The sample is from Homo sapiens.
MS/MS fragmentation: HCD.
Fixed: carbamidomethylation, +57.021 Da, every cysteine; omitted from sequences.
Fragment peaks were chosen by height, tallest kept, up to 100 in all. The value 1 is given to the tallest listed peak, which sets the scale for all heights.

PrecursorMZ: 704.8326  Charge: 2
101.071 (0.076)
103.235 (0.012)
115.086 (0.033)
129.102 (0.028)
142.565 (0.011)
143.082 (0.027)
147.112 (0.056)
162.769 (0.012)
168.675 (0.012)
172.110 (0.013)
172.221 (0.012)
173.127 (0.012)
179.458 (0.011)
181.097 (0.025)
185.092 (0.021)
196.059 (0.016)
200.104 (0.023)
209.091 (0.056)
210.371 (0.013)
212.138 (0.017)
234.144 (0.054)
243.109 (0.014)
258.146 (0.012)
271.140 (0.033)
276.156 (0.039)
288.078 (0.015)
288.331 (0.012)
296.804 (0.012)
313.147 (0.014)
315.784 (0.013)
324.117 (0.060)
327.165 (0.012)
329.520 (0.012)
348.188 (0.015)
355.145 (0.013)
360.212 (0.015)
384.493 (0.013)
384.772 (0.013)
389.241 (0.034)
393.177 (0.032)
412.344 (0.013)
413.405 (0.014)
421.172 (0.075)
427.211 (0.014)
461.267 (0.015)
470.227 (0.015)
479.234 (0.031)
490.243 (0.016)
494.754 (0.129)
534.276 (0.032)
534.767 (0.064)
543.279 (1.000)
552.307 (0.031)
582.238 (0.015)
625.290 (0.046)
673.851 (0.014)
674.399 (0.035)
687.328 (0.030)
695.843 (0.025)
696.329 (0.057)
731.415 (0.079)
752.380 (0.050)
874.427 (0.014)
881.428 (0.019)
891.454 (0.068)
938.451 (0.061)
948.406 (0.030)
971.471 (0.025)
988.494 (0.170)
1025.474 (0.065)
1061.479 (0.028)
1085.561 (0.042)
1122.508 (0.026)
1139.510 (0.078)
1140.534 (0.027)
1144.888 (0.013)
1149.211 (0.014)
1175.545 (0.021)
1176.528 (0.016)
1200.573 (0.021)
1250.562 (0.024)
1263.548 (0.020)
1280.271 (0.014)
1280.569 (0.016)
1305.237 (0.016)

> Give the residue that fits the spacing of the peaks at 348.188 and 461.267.
Observed 113.079, residue mass 113.084, matched to leucine or isoleucine (L/I).

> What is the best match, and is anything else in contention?
[Gln->pyro-Glu]-QPDPPCGGRLNSK
Match probability: 0.99
Competing matches: none

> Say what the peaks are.
543.279,y10++
988.494,y9
494.754,y9++
731.415,y7
101.071,imm. Q
421.172,b4
891.454,y8
534.767,y10-NH3++
324.117,b3
696.329,p-NH3++
147.112,y1
209.091,b2
234.144,y2
625.290,int PPCGGR
1085.561,y10
674.399,y6
393.177,a4
534.276,y10-H2O++
948.406,b9
1061.479,b10
129.102,y1-H2O
971.471,y9-NH3
695.843,p-H2O++
181.097,a2
1175.545,b11
1200.573,y11
461.267,y4
348.188,y3
874.427,y8-NH3
355.145,int PPC

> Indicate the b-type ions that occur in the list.
b2, b3, b4, b9, b10 and b11.